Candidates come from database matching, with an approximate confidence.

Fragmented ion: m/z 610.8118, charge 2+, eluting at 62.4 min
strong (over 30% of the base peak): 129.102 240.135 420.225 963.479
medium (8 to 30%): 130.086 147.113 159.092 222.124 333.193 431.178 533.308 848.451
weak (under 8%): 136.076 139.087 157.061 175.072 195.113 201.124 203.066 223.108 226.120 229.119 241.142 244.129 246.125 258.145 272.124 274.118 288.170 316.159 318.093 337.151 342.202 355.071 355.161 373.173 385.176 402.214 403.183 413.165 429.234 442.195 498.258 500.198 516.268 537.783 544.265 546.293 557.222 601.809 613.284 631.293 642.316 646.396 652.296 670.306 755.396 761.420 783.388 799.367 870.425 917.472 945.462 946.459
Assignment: EKN[+0.9840]SDLISWK
Estimated confidence: very high
Other possibilities: none
Modified residues: deamidation on N3 | Elemental formula: C54H85N13O19 | Theoretical neutral mass: 1219.6085 Da | Error: +0.5 ppm | Explained intensity: 86% | Order not shown by the fragments: none
What each peak is: 129.102 (y1-H2O), 130.086 (y1-NH3), 147.113 (y1), 159.092 (W immonium), 175.072 (internal N[+0.9840]S-CO), 201.124 (internal IS), 203.066 (internal N[+0.9840]S), 229.119 (internal DL), 240.135 (b2-H2O), 244.129 (internal KN[+0.9840]), 246.125 (internal SW-CO), 258.145 (b2), 274.118 (internal SW), 318.093 (internal N[+0.9840]SD), 333.193 (y2), 342.202 (internal DLI), 355.161 (b3-H2O), 373.173 (b3), 402.214 (y3-H2O), 420.225 (y3), 429.234 (internal SDLI), 431.178 (internal N[+0.9840]SDL), 442.195 (b4-H2O), 533.308 (y4), 537.783 (y9-NH3++), 546.293 (y9++), 557.222 (b5-H2O), 601.809 (prec-H2O++), 646.396 (y5), 670.306 (b6-H2O), 761.420 (y6), 783.388 (b7-H2O), 848.451 (y7), 870.425 (b8-H2O), 945.462 (y8-H2O), 946.459 (y8-NH3), 963.479 (y8)

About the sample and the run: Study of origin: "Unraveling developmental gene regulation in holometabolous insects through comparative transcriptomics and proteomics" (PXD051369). The sample material stems from Bombyx mori. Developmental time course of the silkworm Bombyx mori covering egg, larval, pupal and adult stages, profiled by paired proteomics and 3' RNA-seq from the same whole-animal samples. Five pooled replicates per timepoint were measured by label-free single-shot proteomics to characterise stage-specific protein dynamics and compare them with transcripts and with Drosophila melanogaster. Sample details: material: whole animal; time: egg, freshly laid (white); stage: egg. The protease here was trypsin. Spectra were recorded on Orbitrap Exploris 480 using HCD fragmentation.